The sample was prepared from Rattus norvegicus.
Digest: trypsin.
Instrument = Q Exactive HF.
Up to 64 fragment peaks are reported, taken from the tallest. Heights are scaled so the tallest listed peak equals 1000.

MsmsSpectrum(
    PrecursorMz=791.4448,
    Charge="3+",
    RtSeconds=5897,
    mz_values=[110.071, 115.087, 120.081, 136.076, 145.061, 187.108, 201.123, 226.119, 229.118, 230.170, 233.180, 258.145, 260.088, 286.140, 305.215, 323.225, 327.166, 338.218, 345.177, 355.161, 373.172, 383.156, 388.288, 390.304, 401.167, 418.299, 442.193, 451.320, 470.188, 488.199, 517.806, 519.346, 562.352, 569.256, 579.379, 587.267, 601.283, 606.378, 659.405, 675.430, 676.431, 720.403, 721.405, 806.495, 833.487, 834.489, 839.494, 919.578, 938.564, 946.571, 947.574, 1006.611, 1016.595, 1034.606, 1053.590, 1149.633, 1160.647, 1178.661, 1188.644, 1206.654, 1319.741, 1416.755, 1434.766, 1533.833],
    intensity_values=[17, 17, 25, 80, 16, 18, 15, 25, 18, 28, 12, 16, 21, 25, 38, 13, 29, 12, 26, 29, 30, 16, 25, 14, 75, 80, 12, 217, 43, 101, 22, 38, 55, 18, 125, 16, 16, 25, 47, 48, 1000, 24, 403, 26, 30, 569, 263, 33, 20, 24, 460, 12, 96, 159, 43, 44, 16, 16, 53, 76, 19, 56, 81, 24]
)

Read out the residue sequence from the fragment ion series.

A neutral mass of 2371.313 Da follows from the precursor at m/z 791.4448 with charge 3+.

y series, C-terminal residue first, counted from water plus a proton (19.018):
y1 451.320: +432.302 = K(+304.21)
y2 579.379: +128.059 = Q
y3 676.431: +97.052 = P
y4 839.494: +163.063 = Y
y5 938.564: +99.070 = V
y6 1053.590: +115.026 = D
The gap from the last y ion to the whole peptide (MH+) is 1318.73, which corresponds to a stretch of undetermined residues

In the b series, reading runs from the N-terminus and begins at a proton (1.007):
b1 418.299: +417.292 = L/I with the terminal +304.21
b2 519.346: +101.047 = T
b3 606.378: +87.032 = S
b4 721.405: +115.027 = D
b5 834.489: +113.084 = L/I
b6 947.574: +113.085 = L/I
b7 1034.606: +87.032 = S
b8 1149.633: +115.027 = possibly D
b9 1206.654: +57.021 = G
b10 1319.741: +113.087 = L/I
b11 1434.766: +115.025 = D
b12 1533.833: +99.067 = V

Reading, N- to C-terminus: (+304.21)-LTSDLLS[gap 115.027]GLDVYPQK(+304.21) (unresolved stretches are given as masses). Leu and Ile weigh the same, so both are written L.

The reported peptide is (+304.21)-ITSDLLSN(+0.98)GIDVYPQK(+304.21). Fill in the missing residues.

115.027 = N(+0.98) (calculated 115.027)
Peptide mass: 2371.313 Da (calculated).

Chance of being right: 0.99
Marked peaks: 136.076 (imm Y); 201.123 (internal-LS); 226.119 (internal-PQ); 229.118 (internal-DL); 260.088 (internal-SN(+0.98)G); 286.140 (internal-N(+0.98)GI); 305.215 (tag ion); 373.172 (internal-LSN(+0.98)G); 390.304 (a1); 401.167 (internal-N(+0.98)GID); 418.299 (b1); 451.320 (y1); 519.346 (b2); 562.352 (y2-NH3); 579.379 (y2); 606.378 (b3); 659.405 (y3-NH3); 676.431 (y3); 721.405 (b4); 806.495 (a5); 834.489 (b5); 839.494 (y4); 919.578 (a6); 938.564 (y5); 947.574 (b6); 1006.611 (a7); 1016.595 (b7-H2O); 1034.606 (b7); 1053.590 (y6); 1149.633 (b8); 1178.661 (a9); 1188.644 (b9-H2O); 1206.654 (b9); 1319.741 (b10); 1416.755 (b11-H2O); 1434.766 (b11); 1533.833 (b12)